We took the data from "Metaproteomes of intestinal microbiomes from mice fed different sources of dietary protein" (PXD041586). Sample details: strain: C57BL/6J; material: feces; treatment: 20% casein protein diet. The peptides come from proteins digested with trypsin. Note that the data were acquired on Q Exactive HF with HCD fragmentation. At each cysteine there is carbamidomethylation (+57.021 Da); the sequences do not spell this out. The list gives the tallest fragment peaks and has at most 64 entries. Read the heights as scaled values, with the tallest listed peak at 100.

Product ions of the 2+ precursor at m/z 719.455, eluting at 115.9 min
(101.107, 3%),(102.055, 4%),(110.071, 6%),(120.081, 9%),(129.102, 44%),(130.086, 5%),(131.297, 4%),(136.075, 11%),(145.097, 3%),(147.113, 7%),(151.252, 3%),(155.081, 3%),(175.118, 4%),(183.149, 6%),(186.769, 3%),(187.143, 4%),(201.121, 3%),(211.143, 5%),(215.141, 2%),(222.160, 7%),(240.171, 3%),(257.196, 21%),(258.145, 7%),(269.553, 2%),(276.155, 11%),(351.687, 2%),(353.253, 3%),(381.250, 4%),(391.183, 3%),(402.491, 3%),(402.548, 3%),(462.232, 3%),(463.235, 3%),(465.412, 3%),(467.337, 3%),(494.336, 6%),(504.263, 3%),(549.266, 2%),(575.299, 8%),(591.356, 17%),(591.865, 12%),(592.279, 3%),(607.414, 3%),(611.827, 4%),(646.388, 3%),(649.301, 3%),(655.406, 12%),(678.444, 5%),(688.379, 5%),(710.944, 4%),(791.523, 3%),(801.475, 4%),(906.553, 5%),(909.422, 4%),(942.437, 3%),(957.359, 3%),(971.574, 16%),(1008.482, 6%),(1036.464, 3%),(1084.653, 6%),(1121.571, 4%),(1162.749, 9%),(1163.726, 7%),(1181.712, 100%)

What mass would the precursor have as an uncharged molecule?
Using (m/z − 1.00728) × 2, the mass is 1436.895 Da.

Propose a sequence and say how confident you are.
KKPLGLLIALDEK, very high

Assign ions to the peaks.
147.113 = y1, 276.155 = y2, 391.183 = y3, 504.263 = y4, 575.299 = y5, 688.379 = y6, 801.475 = y7, 971.574 = y9, 1084.653 = y10, 1181.712 = y11, 591.356 = y11^2, 655.406 = y12^2, 257.196 = b2, 467.337 = b4, 1162.749 = b11, 129.102 = y1-18, 130.086 = y1-17, 258.145 = y2-18, 1163.726 = y11-18, 240.171 = b2-17, 101.107 = a1, 710.944 = prec-17^2, 183.149 = PL-28 internal, 211.143 = PL internal, 381.250 = PLGL internal, 494.336 = PLGLL internal, 607.414 = PLGLLI internal, 102.055 = imm E

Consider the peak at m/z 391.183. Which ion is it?
The ion observed at m/z 391.183 is y3. It represents the last 3 residues (DEK), charge 1+.

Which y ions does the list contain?
y1, y2, y3, y4, y5, y6, y7, y9, y10, y11 and y12.